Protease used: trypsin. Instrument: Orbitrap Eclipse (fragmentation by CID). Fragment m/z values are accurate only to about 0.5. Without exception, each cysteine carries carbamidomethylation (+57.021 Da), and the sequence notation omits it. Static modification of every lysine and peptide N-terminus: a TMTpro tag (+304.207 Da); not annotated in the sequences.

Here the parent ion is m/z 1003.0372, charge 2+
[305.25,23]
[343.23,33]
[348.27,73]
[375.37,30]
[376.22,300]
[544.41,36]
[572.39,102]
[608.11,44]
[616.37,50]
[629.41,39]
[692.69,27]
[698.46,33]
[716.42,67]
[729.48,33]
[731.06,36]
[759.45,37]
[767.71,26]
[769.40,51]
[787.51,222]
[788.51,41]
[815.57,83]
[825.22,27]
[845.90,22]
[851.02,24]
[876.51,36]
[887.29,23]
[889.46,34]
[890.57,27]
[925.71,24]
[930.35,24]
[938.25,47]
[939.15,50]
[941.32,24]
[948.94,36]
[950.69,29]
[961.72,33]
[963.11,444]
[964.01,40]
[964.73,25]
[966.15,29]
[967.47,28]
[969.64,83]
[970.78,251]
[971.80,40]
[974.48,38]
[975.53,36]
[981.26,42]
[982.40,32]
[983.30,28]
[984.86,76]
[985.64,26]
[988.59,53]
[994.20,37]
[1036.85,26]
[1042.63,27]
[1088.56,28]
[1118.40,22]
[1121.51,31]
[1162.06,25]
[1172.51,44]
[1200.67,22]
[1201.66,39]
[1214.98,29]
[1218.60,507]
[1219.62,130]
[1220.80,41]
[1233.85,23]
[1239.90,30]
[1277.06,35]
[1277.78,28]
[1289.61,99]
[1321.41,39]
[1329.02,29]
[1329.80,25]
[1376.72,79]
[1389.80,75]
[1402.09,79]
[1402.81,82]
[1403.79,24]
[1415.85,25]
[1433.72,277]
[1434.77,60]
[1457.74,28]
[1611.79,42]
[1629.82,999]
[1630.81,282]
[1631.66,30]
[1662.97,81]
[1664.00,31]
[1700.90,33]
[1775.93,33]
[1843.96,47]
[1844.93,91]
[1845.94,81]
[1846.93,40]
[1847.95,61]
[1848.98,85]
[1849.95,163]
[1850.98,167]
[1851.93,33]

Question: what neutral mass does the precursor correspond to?
The expression (m/z − 1.00728) × 2 evaluates to 2004.060 Da.

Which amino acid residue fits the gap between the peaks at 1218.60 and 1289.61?
The interval measures 71.01 and matches alanine (A), residue mass 71.04.

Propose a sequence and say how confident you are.
1) APVGSAPGTSFLGSEPAR | firm, 99%

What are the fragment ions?
y17 1629.82; y12 1218.60; b1 376.22; y17 M+1 1630.81; y15 1433.72; b6 787.51; y12 M+1 1219.62; b3 572.39; y13 1289.61; y17 2+ 815.57; b15 1662.97; y14 1376.72; b12 1389.80; a1 348.27; b5 716.42; y15 M+1 1434.77; b6-H2O 769.40; y6 616.37; y17-H2O 1611.79; b6 M+1 788.51; b4 629.41; y12-NH3 1201.66; a6 759.45; a3 544.41; y8 876.51; b5-H2O 698.46; y7 729.48; y3 343.23; b15 M+1 1664.00; y11 1121.51; b9 1042.63; y12-H2O 1200.67